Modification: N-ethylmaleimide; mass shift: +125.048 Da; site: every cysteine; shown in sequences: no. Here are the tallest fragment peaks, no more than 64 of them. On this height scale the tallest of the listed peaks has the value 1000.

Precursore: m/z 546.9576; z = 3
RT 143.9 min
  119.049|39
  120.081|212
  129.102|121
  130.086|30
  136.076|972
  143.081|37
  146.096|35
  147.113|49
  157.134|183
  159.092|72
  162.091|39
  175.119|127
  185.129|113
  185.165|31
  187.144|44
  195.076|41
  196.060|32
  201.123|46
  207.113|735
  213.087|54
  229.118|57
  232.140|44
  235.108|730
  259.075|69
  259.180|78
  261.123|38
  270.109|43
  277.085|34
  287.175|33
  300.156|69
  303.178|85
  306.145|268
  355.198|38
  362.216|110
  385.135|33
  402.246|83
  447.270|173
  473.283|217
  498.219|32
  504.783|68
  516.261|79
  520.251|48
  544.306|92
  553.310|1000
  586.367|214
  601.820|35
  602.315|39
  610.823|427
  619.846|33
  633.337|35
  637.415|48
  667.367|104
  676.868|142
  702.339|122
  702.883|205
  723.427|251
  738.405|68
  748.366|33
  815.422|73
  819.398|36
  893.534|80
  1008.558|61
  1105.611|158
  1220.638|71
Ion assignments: Y immonium 136.076; internal AA 143.081; internal AI-28 157.134; y1 175.119; internal AI 185.129; internal ID-28 201.123; a2 207.113; internal DP 213.087; internal ID 229.118; y2 232.140; b2 235.108; internal PDG 270.109; internal AID 300.156; y3 303.178; b3 306.145; y7^2+ 362.216; internal DPDG 385.135; y4 402.246; y9^2+ 447.270; y5 473.283; y10^2+ 504.783; internal PDGLH 520.251; y11-18^2+ 544.306; y11^2+ 553.310; y6 586.367; y12-18^2+ 601.820; y12-17^2+ 602.315; y12^2+ 610.823; internal PDGLHL 633.337; y13^2+ 667.367; y14^2+ 702.883; y7 723.427; y15^2+ 738.405; y9 893.534; y10 1008.558; y11 1105.611; y12 1220.638
Candidates, best first:
* YAAIDPDGLHLAVAGR - 0.99
Mods: none
Molecular formula: C73H115N21O22
Mass error: -1.0 ppm
Share of listed intensity explained: 81%
Bonds covered: 14 of 15
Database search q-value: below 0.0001
Source protein: Guanine nucleotide exchange factor subunit Rich (Rich, Q9V3C5)
Measured neutral mass: 1637.851 Da
Order not shown by the fragments: G8-L9

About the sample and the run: In terms of species, the sample is from Drosophila melanogaster. Sample conditions: strain: S2R+; material: cells; genotype: control knockdown (lacZ dsRNA). Proteins were proteolysed with trypsin. Note that the data were acquired on Q Exactive Plus with HCD fragmentation.